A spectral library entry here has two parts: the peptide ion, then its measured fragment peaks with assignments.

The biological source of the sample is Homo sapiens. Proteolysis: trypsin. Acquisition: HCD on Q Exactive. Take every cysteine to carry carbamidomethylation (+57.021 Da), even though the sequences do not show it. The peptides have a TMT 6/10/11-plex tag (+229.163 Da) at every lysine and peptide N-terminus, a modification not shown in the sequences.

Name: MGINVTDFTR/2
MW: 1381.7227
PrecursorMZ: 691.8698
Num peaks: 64
112.087 6 imm. R-NH3
120.081 29 imm. F
136.076 27
158.092 14 y1-NH3+
175.119 56 y1+
178.184 6
178.191 37
183.149 9
186.153 6
208.108 12
230.170 96 tag ion
230.177 8
249.123 8 int(FT)
251.130 9
259.140 16 y2-NH3+
276.166 6 y2+
301.208 11
308.628 7
315.260 10
333.216 16 a1+
343.255 10
344.173 6
361.212 22 b1+
372.245 29
376.276 23
385.665 10
405.225 7 y3-H2O+
406.209 8 y3-NH3+
418.233 27 b2+
423.235 100 y3+
443.319 12
471.313 61
489.361 9
503.324 11 a3+
531.319 20 b3+
568.365 6
603.405 9
616.315 6
620.901 7
639.309 8 y5+
645.361 56 b4+
651.403 9
659.893 11
667.435 18
669.858 8
682.861 9 p-H2O++
702.474 8
715.455 6
716.433 14 a5+
738.380 10 y6+
744.429 22 b5+
750.388 11
780.519 12
845.476 12 b6+
852.421 11 y7+
863.472 10
912.610 25
960.504 63 b7+
1022.526 35 y9+
1107.570 7 b8+
1153.565 17
1207.582 10
1224.603 64
1228.611 44
Estimated probability: 99%

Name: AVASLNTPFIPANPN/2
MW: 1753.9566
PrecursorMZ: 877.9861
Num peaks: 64
133.061 9 y1+
141.102 15 int(PA-CO)
167.082 6
169.097 33 int(PA)
178.187 61
178.193 11
181.097 8
183.149 13 int(IP-CO)
188.160 5
195.076 5
211.145 12 int(IP)
212.103 7 y2-H2O+
213.087 17 y2-NH3+
217.134 18 int(PF-CO)
230.114 100 y2+
230.170 55 tag ion
230.178 7
238.119 6
245.129 17 int(PF)
255.145 7
268.093 10
268.166 6
273.213 6 a1+
283.141 64 int(PAN)
301.208 21 b1+
310.104 20
315.260 23
326.147 5 y3-H2O+
327.130 10 y3-NH3+
327.215 6
343.255 38
344.157 13 y3+
372.282 6 a2+
376.277 8
380.194 6 int(PANP)
381.141 6
400.277 26 b2+
435.262 5
440.309 5
443.321 5 a3+
443.763 6
471.314 28 b3+
495.221 8 y5-NH3+
512.248 12 y5+
525.399 6
536.273 17
540.336 9 b4-H2O+
553.393 5
558.347 54 b4+
643.437 12 a5+
653.421 8 b5-H2O+
671.432 34 b5+
715.458 5
757.480 6 a6+
785.475 56 b6+
842.498 12
858.528 10 a7+
859.531 11
868.513 14 b7-H2O+
886.523 42 b7+
1102.649 5 a9+
1103.653 11
1130.648 18 b9+
1244.729 8
Estimated probability: 99%